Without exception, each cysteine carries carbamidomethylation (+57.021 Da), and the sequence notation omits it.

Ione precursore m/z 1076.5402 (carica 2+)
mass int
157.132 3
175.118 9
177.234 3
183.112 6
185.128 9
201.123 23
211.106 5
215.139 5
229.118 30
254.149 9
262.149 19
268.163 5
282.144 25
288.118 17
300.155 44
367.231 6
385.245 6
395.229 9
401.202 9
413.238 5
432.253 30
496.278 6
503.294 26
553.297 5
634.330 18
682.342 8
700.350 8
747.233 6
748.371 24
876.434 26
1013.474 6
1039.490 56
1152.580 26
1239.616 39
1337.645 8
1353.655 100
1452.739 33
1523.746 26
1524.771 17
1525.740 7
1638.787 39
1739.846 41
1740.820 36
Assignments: 175.118 -> y(1); 262.149 -> y(2); 432.253 -> y(4); 503.294 -> y(5); 634.330 -> y(6); 748.371 -> y(7); 876.434 -> y(8); 1039.490 -> y(9); 1152.580 -> y(10); 1239.616 -> y(11); 1353.655 -> y(12); 1452.739 -> y(13); 1523.746 -> y(14); 1638.787 -> y(15); 1739.846 -> y(16); 229.118 -> b(2); 300.155 -> b(3); 413.238 -> b(4); 700.350 -> b(7); 211.106 -> b(2)-H2O; 282.144 -> b(3)-H2O; 395.229 -> b(4)-H2O; 496.278 -> b(5)-H2O; 682.342 -> b(7)-H2O; 201.123 -> a(2); 385.245 -> a(4); 157.132 -> internal AL-CO; 185.128 -> internal AL; 215.139 -> internal LT; 288.118 -> internal TDA; 401.202 -> internal ALTD
Candidate: EVALTDAVNSLYQNMAGLSR
Reliability: 99%
Molecular formula: C91H150N26O32S
Theoretical neutral mass: 2151.0630 Da
Measured neutral mass: 2151.066 Da
Order not shown by the fragments: E1-V2, G17-L18

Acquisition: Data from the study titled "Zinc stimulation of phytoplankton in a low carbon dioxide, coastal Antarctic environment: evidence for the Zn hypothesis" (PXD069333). Peptides were produced with trypsin as the protease. Instrument = Orbitrap Fusion.